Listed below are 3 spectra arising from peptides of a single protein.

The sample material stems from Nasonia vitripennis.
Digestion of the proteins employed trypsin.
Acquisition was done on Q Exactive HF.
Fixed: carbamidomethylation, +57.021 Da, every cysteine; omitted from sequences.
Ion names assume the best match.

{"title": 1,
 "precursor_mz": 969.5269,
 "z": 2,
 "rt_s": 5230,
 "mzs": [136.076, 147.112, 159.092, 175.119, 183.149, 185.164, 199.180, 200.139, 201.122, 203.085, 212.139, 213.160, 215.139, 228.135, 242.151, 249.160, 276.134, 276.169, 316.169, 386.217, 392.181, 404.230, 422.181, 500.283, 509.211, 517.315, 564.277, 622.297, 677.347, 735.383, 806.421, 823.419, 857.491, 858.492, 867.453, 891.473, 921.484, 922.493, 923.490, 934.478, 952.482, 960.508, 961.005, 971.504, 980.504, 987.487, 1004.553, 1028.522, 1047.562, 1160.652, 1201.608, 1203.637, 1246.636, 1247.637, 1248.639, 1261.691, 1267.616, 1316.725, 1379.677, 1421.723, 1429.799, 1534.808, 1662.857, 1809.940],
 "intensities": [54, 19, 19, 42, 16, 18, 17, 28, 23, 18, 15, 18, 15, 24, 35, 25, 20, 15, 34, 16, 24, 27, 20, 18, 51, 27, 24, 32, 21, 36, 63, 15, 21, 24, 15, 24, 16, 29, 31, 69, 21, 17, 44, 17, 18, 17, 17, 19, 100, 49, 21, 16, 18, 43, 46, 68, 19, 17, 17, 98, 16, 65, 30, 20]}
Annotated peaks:
175.12 y1 +R
422.18 y3 +SC
509.21 y4 +S
622.30 y5 +L
735.38 y6 +L
806.42 y7 +A
934.48 y8 +Q
1047.56 y9 +L
1160.65 y10 +I
1261.69 y11 +T
1421.72 y12 +C
1534.81 y13 +L
1662.86 y14 +Q
1809.94 y15 +F
276.17 b2 +KF
404.23 b3 +Q
517.32 b4 +L
677.35 b5 +C
891.47 b7 +TI
1004.55 b8 +L
1203.64 b10 +QA
1316.73 b11 +L
823.42 y14-NH3 2+
386.22 b3-H2O
500.28 b4-NH3
960.51 precursor-H2O 2+
961.01 precursor-NH3 2+
201.12 int LS
215.14 int TI
242.15 int QL
276.13 int FQ
Candidate: KFQLCTILQALLSSCR, probability 90%

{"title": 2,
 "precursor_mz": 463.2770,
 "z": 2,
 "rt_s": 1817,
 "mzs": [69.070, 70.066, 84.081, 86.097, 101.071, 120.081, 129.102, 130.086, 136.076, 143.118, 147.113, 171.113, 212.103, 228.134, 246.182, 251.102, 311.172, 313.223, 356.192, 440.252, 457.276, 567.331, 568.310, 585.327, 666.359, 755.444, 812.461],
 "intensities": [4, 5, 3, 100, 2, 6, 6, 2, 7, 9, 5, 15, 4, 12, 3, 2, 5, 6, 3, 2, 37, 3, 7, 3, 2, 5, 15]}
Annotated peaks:
147.11 y1 +K
246.18 y2 +V
457.28 y4 +PN
585.33 y5 +Q
755.44 y7 +GL
812.46 y8 +G
171.11 b2 +IG
228.13 b3 +G
129.10 y1-H2O
130.09 y1-NH3
440.25 y4-NH3
568.31 y5-NH3
143.12 a2
212.10 int PN
311.17 int PNV
356.19 int GGLQ
70.07 imm(P)
84.08 imm(K-NH3)
86.10 imm(L/I)
101.07 imm(Q)
Candidate: IGGLQPNVK, probability 99%

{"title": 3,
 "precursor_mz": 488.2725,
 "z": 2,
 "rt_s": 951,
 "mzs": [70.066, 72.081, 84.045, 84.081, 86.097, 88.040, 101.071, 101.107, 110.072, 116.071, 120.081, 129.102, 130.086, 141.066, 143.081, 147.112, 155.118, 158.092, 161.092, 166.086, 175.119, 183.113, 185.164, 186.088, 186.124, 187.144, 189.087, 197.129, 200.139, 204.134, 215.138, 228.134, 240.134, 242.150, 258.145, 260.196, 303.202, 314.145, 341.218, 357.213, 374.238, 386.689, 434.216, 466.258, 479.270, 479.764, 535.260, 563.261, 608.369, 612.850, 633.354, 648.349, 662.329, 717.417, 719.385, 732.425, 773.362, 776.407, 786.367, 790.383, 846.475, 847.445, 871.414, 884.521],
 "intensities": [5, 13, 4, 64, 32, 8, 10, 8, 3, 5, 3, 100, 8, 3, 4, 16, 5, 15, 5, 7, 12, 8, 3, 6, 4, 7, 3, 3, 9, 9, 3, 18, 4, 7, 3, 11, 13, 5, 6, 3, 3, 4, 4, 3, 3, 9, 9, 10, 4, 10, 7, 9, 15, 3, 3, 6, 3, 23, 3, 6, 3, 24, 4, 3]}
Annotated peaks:
175.12 y1 +R
434.22 y3 +VC
535.26 y4 +T
648.35 y5 +L
719.39 y6 +A
776.41 y7 +G
847.45 y8 +A
200.14 b2 +KA
158.09 y1-NH3
183.11 b2-NH3
240.13 b3-NH3
101.11 a1
479.27 precursor-H2O 2+
479.76 precursor-NH3 2+
242.15 int GAL
72.08 imm(V)
84.08 imm(K-NH3)
86.10 imm(L/I)
Candidate: KAGALTVCR, probability 99%

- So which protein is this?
  Neurochondrin-like protein (103316962, A0A7M7M241).

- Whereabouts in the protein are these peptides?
  KFQLCTILQALLSSCR (215-230), IGGLQPNVK (695-703), KAGALTVCR (726-734).

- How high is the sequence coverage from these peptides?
  They cover 5% of the protein, 34 of its 748 residues.